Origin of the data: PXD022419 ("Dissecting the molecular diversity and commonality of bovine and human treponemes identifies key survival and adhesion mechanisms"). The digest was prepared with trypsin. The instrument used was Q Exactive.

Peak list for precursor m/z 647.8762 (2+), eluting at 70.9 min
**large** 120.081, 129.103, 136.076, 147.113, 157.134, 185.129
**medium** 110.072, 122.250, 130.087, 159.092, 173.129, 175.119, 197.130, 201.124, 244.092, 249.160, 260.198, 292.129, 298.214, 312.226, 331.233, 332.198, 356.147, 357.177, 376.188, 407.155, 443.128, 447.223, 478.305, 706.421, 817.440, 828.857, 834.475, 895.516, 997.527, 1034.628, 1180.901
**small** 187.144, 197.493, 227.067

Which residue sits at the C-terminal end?
The residue is lysine (K).

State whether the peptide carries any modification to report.
No modification to report.

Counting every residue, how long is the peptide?
Residues: 11.

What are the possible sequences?
  LALYQDLFALK (confident)

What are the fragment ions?
imm. Y 136.076
b2 185.129
a2 157.134
imm. F 120.081
y1-18 129.103
y1 147.113
y3 331.233
y8 997.527
YQD internal 407.155
y7 834.475
y1-17 130.087
y6 706.421
b7 817.440
y4 478.305
QDL internal 357.177
LFA internal 332.198
y2 260.198
YQ internal 292.129
QD internal 244.092
DLF internal 376.188
b3 298.214
DLFA internal 447.223

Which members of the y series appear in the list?
y1, y2, y3, y4, y6, y7 and y8.

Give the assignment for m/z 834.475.
Ion: y7. m/z: 834.475. Corresponds to the last 7 residues (QDLFALK), charge 1+.

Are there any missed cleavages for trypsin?
None were missed.

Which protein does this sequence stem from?
Uncharacterized protein (FUT82_06750, A0A0B7GW28, Treponema phagedenis), residues 451 to 461.